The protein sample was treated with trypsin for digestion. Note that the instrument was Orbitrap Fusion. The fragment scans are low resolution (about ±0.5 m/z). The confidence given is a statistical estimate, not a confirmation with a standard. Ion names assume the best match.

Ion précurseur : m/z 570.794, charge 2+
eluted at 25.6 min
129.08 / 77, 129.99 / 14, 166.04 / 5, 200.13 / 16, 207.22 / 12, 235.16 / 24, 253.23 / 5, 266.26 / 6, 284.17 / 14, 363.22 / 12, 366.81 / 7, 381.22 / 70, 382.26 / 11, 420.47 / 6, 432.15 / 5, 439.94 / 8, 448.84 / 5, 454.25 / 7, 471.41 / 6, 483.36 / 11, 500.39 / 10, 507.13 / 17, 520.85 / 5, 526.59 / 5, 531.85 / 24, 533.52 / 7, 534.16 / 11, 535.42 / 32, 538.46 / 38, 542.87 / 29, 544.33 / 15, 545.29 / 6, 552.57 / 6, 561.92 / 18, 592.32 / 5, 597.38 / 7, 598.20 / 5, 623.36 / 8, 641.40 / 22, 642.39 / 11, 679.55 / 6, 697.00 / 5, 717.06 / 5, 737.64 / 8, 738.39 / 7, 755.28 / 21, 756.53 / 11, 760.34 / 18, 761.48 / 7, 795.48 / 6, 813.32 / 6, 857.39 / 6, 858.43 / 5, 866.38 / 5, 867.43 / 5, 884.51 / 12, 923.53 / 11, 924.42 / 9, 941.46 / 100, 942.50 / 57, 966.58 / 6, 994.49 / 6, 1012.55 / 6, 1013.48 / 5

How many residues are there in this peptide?
Residue count: 10.

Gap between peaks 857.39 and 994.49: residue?
Measured gap 137.10 versus residue mass 137.06: a match to histidine (H).

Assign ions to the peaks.
284.17 y(2) | 381.22 y(3) | 544.33 y(4) | 641.40 y(5) | 755.28 y(6) | 884.51 y(7) | 941.46 y(8) | 471.41 y(8)^2 | 535.42 y(9)^2 | 200.13 b(2) | 500.39 b(5) | 597.38 b(6) | 760.34 b(7) | 857.39 b(8) | 994.49 b(9) | 129.08 y(1)-H2O | 266.26 y(2)-H2O | 363.22 y(3)-H2O | 623.36 y(5)-H2O | 866.38 y(7)-H2O | 867.43 y(7)-NH3 | 923.53 y(8)-H2O | 561.92 precursor-H2O^2 | 382.26 y(3) isotope | 545.29 y(4) isotope | 642.39 y(5) isotope | 761.48 b(7) isotope | 942.50 y(8) isotope

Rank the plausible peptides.
AKGENPYPHK (confidence 0.99)

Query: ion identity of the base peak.
The signal at m/z 941.46 is annotated y(8): the last 8 residues (GENPYPHK), charge 1+.